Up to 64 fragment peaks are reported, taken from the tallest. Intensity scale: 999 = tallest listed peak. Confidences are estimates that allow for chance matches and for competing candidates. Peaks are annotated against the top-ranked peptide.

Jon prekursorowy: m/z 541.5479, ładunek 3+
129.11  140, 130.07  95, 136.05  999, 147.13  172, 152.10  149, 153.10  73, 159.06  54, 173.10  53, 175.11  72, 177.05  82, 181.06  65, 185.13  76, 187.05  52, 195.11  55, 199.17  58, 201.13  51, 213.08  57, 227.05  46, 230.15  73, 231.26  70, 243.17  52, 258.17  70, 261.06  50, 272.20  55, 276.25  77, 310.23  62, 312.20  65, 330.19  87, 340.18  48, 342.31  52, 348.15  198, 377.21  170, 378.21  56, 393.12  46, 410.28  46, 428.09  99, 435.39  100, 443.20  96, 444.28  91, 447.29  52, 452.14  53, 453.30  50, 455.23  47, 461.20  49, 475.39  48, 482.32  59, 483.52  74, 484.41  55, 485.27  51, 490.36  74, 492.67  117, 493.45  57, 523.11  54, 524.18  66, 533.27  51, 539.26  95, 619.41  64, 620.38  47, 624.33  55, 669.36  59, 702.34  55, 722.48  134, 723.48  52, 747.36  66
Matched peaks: 147.13: y1 +K | 276.25: y2 +E | 377.21: y3 +T | 490.36: y4 +I | 619.41: y5 +E | 722.48: y6 +C | 523.11: b4 | 129.11: y1-H2O | 258.17: y2-H2O | 482.32: b5-H3PO4 | 539.26: b6-H3PO4 | 702.34: b7-H3PO4 | 136.05: immonium Y | 378.21: y3 13C | 723.48: y6 13C
Proposed peptide: T[Phospho]PEDGGYTCEITEK
Match confidence: low
Not ruled out: TPEDGGYT[Phospho]CEITEK (very low)
The peaks do not settle the modification site.
Source protein: Microtubule-associated protein 1B (Map1b, P14873); Organism: Mus musculus; Observed mass: 1621.622 Da

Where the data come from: Material from Mus musculus was analysed. Which instrument? Orbitrap Fusion Lumos. The fragment scans are low resolution (about ±0.5 m/z).